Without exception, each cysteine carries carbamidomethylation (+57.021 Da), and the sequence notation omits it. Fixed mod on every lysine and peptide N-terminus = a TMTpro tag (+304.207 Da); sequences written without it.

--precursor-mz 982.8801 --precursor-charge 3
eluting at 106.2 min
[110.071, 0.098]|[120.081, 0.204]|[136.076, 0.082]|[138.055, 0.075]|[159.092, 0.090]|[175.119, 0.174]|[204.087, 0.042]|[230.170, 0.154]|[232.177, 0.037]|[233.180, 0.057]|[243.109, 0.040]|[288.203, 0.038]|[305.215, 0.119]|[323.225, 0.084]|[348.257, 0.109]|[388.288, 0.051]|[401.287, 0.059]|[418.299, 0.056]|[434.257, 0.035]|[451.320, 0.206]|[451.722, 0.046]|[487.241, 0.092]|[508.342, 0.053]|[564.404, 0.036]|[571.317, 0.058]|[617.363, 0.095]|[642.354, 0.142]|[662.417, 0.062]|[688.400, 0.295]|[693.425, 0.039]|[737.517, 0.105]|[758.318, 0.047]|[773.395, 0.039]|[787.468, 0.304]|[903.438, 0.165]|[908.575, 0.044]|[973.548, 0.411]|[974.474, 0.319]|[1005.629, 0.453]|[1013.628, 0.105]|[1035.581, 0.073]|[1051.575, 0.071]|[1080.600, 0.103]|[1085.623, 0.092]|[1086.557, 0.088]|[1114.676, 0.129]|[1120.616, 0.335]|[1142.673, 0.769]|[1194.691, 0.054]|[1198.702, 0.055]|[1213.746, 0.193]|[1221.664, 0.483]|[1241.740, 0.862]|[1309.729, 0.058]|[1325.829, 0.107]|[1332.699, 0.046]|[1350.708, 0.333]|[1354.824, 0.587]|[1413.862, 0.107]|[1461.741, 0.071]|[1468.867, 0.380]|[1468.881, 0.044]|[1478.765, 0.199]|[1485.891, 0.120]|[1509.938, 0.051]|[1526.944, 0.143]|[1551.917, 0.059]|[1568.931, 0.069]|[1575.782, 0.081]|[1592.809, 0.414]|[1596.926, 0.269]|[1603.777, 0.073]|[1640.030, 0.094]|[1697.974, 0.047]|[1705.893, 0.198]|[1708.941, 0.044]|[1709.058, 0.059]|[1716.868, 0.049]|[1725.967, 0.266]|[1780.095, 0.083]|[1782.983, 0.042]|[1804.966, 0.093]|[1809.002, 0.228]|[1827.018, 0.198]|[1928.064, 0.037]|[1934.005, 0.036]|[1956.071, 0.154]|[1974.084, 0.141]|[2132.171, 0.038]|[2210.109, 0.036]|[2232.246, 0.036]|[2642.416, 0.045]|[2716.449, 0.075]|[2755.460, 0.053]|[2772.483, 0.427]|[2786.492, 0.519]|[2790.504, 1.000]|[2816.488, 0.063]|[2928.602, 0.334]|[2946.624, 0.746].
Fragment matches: 175.119 -> y1, 288.203 -> y2, 401.287 -> y3, 617.363 -> y5, 688.400 -> y6, 787.468 -> y7, 973.548 -> y8, 1120.616 -> y9, 1221.664 -> y10, 1350.708 -> y11, 1478.765 -> y12, 1592.809 -> y13, 1705.893 -> y14, 1804.966 -> y15, 1934.005 -> y16, 2210.109 -> y18, 737.517 -> b1, 1013.628 -> b3, 1142.673 -> b4, 1241.740 -> b5, 1354.824 -> b6, 1468.867 -> b7, 1596.926 -> b8, 1725.967 -> b9, 1827.018 -> b10, 1974.084 -> b11, 1332.699 -> y11-H2O, 1461.741 -> y12-NH3, 1575.782 -> y13-NH3, 1708.941 -> b9-NH3, 1809.002 -> b10-H2O, 1956.071 -> b11-H2O, 2642.416 -> b17-NH3, 1114.676 -> a4, 1213.746 -> a5, 1568.931 -> a8, 1697.974 -> a9, 2946.624 -> precursor, 243.109 -> int NQ, 120.081 -> immonium F, 159.092 -> immonium W, 305.215 -> tag ion
Sequence: KFEEVINQETFWVASEILR (99%)
Calculated mass: 2945.6148 Da; Matched intensity: 58%; Backbone bonds with an ion: 16 of 18; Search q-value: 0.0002; Protein match: Rap guanine nucleotide exchange factor 2 (Rapgef2, F1M386); Protein positions: 759-777; Order not fixed by the main ion series: F2-E3, S15-E16

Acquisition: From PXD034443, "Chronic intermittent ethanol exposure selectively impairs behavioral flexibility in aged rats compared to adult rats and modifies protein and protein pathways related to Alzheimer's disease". Organism: Rattus norvegicus. The digesting enzyme was trypsin. Instrument: Q Exactive HF.